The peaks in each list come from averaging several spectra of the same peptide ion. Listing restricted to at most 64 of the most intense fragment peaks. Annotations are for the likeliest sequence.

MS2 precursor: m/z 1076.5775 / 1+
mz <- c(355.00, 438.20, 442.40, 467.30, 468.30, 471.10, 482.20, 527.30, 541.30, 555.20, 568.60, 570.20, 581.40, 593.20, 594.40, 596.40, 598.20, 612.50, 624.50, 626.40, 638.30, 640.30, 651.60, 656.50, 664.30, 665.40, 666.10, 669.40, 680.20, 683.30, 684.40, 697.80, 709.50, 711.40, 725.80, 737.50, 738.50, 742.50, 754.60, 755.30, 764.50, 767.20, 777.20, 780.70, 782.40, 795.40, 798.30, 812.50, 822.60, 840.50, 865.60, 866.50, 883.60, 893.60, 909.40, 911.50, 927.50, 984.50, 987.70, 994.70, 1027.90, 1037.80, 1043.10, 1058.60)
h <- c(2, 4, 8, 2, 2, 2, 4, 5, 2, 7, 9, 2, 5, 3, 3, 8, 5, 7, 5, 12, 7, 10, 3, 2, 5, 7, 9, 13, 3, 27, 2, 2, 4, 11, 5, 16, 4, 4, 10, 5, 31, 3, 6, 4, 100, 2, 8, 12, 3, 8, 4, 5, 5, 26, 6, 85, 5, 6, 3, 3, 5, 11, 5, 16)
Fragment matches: {"626.40": "b6", "683.30": "b7", "782.40": "b8", "911.50": "b9", "764.50": "b8-H2O", "1058.60": "precursor-H2O", "684.40": "b7 isotope"}
Interpretation: WLLAAAGVEF - 99%
Modified residues: none
Elemental formula: C53H77N11O13
Calculated monoisotopic mass: 1075.5702 Da
Order taken from the database: W1-A6

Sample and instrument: Sample: Homo sapiens. Fragmentation = CID. Fragments were measured at unit resolution, so match them within 0.5 m/z.